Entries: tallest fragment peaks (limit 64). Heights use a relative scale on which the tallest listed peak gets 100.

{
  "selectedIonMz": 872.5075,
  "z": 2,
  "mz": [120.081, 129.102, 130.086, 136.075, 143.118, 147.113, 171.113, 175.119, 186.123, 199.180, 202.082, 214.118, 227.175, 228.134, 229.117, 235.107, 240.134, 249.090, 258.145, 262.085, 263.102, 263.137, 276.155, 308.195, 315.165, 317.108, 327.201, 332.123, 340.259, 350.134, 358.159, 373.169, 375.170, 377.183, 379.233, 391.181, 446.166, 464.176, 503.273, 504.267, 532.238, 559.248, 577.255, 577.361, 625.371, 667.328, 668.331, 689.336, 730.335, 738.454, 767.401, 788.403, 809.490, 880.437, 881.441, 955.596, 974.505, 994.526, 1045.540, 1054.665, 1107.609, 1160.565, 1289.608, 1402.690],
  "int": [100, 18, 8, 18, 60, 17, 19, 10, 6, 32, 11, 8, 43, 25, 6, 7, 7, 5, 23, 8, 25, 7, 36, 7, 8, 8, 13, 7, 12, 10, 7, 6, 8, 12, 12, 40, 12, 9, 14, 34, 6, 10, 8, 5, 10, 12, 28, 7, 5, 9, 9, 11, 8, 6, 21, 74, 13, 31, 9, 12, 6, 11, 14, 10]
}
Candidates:
#1 INM(+15.99)TTIVPPLAVFLAK - highly likely
Elemental formula: C82H138N18O21S | Calculated mass: 1743.0005 Da | Cleavages seen: 5 of 15 | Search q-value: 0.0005 | Neutral mass: 1743.000 Da | Order taken from the database: I1-N2, T4-I6, P8-A15
Peak assignments: 120.081 imm(F); 955.596 y9; 228.134 b2; 129.102 y1-H2O; 147.113 y1; 1054.665 y10; 379.233 PPLA internal; 559.248 b5-H2O; 625.371 PPLAVF internal; 375.170 b3; 130.086 y1-NH3; 308.195 PPL internal

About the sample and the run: Species listed for the study: Spodoptera frugiperda and Trichoplusia ni. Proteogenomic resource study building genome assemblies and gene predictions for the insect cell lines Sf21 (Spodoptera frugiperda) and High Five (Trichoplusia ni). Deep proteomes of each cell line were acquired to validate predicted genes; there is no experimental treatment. Recorded for this sample: strain: Sf21; material: cells; extract: tryptic peptides, high pH reversed-phase prefractionated; method: MaxQuant Andromeda peak list, HCD FTMS. The digest was prepared with trypsin. These are deconvoluted peaks, so an ion of higher charge, the precursor included, can appear at its 1+ m/z.